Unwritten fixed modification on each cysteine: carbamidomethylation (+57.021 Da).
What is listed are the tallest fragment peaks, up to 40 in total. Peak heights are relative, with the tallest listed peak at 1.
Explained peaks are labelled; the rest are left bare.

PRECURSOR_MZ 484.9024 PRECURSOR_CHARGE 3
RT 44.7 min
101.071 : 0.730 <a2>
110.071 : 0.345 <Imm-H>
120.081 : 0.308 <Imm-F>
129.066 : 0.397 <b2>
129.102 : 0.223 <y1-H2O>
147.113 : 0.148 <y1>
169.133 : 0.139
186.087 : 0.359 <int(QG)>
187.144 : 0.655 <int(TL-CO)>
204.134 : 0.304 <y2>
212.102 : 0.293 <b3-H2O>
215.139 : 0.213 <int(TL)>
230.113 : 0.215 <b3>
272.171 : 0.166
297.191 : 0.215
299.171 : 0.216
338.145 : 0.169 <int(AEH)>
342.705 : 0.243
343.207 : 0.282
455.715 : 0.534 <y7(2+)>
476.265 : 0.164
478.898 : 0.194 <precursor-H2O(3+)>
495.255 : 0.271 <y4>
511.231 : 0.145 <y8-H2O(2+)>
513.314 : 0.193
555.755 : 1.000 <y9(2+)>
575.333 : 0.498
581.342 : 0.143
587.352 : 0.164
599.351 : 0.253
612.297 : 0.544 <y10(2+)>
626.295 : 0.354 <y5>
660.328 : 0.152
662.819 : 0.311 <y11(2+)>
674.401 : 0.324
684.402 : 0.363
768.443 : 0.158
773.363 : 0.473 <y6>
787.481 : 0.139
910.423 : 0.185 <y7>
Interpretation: GATLAEHFMYQGK
Reliability: 99%
Other possibilities: none
Elemental formula: C65H97N17O19S | Precursor mass error: -0.9 ppm | Bonds covered: 9 of 12 | Source protein: ATP synthase subunit alpha (atpA, P27179) | Organism: Synechocystis sp. | Observed mass: 1451.685 Da | Peptide ends: one end was not made by the enzyme | Stretches of unproven order: G1-A2, A5-E6, Y10-Q11

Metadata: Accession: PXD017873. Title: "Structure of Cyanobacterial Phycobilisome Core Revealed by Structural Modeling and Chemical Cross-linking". The sample comes from Synechocystis sp. PCC 6803 substr. GT-S. The study aims to model the structure of the cyanobacterial phycobilisome core and its coupling to the photosystems. Isolated phycobilisome core preparations were cross-linked with an isotope-coded cross-linker, and the cross-links were identified by mass spectrometry. The cross-link restraints were combined with homology modeling. Sample conditions: treatment: BS3 chemical cross-linking. Peptides were generated by digestion with trypsin. Measurements were performed with Q Exactive HF as the instrument.